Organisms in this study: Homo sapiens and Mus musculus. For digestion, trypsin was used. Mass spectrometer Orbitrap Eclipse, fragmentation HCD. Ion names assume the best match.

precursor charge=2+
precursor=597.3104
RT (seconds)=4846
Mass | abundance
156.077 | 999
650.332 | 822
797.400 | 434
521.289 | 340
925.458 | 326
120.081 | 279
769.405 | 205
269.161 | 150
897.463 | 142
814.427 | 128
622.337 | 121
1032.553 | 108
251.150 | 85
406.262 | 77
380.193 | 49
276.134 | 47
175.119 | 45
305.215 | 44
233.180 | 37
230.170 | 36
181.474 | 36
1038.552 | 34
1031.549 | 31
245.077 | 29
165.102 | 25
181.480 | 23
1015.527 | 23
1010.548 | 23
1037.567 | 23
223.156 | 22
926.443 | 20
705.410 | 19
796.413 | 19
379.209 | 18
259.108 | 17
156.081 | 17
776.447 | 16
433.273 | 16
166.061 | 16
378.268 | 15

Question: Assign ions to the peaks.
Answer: 120.081 [imm. F]; 156.077 [y1]; 245.077 [int. DE]; 251.150 [y2-H2O]; 269.161 [y2]; 276.134 [int. FQ]; 305.215 [cleaved tag]; 378.268 [a1]; 379.209 [y3-H2O]; 380.193 [y3-NH3]; 406.262 [b1]; 521.289 [b2]; 622.337 [a3]; 650.332 [b3]; 769.405 [a4]; 797.400 [b4]; 897.463 [a5]; 925.458 [b5]; 1010.548 [a6]; 1038.552 [b6]

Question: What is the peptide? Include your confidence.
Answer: [+304.2071]-TDEFQLH (high)

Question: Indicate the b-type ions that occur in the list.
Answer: b1, b2, b3, b4, b5 and b6.

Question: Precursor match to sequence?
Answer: We calculate m/z 597.3097, so the error is +1.1 ppm.

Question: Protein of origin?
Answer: Non-selective voltage-gated ion channel VDAC1 (VDAC1, P21796, Homo sapiens), residues 175 to 181; the same sequence is also encoded elsewhere (other genes: 1).

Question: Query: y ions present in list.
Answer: y1 and y2.